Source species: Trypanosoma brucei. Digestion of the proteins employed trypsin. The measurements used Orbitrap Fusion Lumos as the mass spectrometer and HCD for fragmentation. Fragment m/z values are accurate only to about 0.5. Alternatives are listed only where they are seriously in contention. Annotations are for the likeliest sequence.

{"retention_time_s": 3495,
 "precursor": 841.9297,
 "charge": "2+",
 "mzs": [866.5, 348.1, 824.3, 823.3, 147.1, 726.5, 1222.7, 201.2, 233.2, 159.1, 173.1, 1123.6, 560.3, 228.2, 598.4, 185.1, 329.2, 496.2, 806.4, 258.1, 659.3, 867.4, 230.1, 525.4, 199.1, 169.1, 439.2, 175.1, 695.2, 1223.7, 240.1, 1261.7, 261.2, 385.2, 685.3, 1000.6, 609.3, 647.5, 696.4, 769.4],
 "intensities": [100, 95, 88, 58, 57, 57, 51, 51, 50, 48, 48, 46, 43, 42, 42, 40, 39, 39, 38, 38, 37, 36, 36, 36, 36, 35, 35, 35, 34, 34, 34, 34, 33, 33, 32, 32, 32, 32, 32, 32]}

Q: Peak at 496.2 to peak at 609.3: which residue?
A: Taking the difference yields 113.1, in agreement with leucine or isoleucine (L/I), residue mass 113.1.

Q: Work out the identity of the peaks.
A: 147.1 y1; 173.1 a2; 201.2 b2; 348.1 b3; 439.2 y3; 496.2 y4; 560.3 b5; 609.3 y5; 769.4 y6; 866.5 y7; 867.4 y7 isotope; 1123.6 y9; 1222.7 y10; 1223.7 y10 isotope

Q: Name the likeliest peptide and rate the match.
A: SLFIVEQPC(cam)LGEYK (99%)

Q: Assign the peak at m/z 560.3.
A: Assignment for m/z 560.3: b5, i.e. the first 5 residues (SLFIV), charge 1+.

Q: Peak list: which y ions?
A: y1, y3, y4, y5, y6, y7, y9 and y10.